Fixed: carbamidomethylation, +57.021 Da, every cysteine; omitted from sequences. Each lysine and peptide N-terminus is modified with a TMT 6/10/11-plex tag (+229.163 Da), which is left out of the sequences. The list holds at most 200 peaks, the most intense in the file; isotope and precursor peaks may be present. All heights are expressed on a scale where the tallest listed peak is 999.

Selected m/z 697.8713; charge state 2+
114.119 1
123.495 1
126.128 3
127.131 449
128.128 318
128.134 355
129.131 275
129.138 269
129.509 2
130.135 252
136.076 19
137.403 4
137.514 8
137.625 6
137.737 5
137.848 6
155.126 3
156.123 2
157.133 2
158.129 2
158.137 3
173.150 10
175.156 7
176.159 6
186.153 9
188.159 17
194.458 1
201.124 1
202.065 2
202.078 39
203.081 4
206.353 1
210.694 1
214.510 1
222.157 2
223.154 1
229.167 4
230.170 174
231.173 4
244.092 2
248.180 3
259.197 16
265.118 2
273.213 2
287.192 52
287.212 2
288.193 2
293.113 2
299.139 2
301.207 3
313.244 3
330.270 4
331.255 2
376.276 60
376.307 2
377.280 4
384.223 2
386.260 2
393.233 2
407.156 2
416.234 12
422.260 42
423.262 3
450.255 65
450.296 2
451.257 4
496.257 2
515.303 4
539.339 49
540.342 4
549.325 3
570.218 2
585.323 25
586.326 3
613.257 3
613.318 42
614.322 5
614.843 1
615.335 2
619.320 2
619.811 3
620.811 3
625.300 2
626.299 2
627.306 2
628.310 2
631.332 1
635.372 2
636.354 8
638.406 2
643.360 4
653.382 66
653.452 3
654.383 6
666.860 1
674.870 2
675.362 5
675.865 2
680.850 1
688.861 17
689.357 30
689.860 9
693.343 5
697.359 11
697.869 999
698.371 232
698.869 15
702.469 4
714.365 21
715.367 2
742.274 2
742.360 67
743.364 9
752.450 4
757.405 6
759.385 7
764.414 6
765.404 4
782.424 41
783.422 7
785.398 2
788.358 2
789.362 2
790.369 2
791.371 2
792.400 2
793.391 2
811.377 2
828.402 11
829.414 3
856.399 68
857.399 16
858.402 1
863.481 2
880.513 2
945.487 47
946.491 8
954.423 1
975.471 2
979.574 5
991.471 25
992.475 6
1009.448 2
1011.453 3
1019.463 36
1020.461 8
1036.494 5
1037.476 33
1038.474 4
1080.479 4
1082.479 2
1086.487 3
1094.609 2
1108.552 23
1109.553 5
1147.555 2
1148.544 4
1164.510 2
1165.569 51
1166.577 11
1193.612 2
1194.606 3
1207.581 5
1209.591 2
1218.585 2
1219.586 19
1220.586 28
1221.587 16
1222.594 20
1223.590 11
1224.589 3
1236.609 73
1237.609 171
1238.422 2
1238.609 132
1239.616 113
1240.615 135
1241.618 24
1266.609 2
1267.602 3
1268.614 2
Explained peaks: 376.276 = y1, 539.339 = y2, 653.382 = y3, 782.424 = y4, 945.487 = y5, 1108.552 = y6, 287.192 = b1, 450.255 = b2, 613.318 = b3, 742.360 = b4, 856.399 = b5, 1019.463 = b6, 635.372 = y3-H2O, 636.354 = y3-NH3, 764.414 = y4-H2O, 765.404 = y4-NH3, 259.197 = a1, 422.260 = a2, 585.323 = a3, 714.365 = a4, 991.471 = a6, 688.861 = precursor-H2O 2+, 689.357 = precursor-NH3 2+, 697.869 = precursor 2+, 244.092 = int(EN), 265.118 = int(YE-CO), 293.113 = int(YE), 407.156 = int(YEN), 570.218 = int(YYEN), 136.076 = Y immonium, 230.170 = intact tag, 126.128 = reporter, 127.131 = reporter, 128.128 = reporter, 128.134 = reporter, 129.131 = reporter, 129.138 = reporter, 130.135 = reporter, 231.173 = intact tag 13C, 288.193 = b1 13C, 377.280 = y1 13C, 423.262 = a2 13C, 451.257 = b2 13C, 540.342 = y2 13C, 586.326 = a3 13C, 614.322 = b3 13C, 654.383 = y3 13C, 689.860 = precursor-NH3 2+ 13C, 698.371 = precursor 2+ 13C, 698.869 = precursor 2+ 13C2, 715.367 = a4 13C, 743.364 = b4 13C, 783.422 = y4 13C, 857.399 = b5 13C, 858.402 = b5 13C2, 946.491 = y5 13C, 992.475 = a6 13C, 1020.461 = b6 13C, 1109.553 = y6 13C
Plausible peptides:
1) GYYENYK | high
PTMs: only the fixed ones
Mass error: -0.2 ppm
Matched intensity: 78%
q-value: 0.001
Measured neutral mass: 1393.728 Da
Stretches of unproven order: none

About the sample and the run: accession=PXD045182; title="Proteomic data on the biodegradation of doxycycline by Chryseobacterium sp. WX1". Organism: Chryseobacterium sp. P567. Conditions of this sample: strain: WX1; material: cells; time: 24 h; medium: doxycycline degradation medium. Cleavage enzyme: trypsin. Acquired on Orbitrap Exploris 480 with HCD.